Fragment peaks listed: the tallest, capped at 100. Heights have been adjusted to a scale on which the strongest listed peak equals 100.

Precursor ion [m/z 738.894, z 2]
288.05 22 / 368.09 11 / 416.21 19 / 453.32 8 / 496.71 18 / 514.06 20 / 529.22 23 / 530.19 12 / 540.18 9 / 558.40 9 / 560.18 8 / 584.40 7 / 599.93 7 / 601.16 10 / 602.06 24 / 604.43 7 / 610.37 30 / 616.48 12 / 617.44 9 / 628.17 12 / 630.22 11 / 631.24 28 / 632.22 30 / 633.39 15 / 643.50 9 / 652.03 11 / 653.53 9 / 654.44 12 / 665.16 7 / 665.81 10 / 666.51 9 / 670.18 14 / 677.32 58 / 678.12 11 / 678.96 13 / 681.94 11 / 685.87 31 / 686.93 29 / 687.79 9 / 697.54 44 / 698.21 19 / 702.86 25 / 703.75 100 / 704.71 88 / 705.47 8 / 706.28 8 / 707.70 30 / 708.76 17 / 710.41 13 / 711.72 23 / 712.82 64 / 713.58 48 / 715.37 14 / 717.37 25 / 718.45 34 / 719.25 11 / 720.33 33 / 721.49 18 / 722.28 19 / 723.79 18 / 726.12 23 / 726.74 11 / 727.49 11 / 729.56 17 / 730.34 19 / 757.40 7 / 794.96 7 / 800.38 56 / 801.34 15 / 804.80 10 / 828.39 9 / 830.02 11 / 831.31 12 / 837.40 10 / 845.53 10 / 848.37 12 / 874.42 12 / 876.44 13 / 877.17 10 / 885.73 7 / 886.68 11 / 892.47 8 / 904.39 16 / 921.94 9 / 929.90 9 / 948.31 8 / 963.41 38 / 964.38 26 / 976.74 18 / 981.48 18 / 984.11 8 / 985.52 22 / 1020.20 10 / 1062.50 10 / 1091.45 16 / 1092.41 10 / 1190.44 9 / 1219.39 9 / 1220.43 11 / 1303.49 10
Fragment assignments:
* 288.05 = y2
* 416.21 = y3
* 529.22 = y4
* 628.17 = y5
* 800.38 = y7
* 963.41 = y8
* 1091.45 = y9
* 514.06 = b4
* 677.32 = b5
* 948.31 = b8
* 368.09 = b3-H2O
* 831.31 = b7-H2O
* 610.37 = y10 2+ or y5-H2O
* 678.12 = b5 13C
* 801.34 = y7 13C
* 964.38 = y8 13C
* 1092.41 = y9 13C
Possible sequences:
  [Carbamidomethyl]-LSQQYGDVLQIR | 0.65

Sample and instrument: Sample conditions: material: liver. Peptides were produced with trypsin as the protease. Method used for fragmentation: CID. MS2 resolution: low (0.5 m/z tolerance).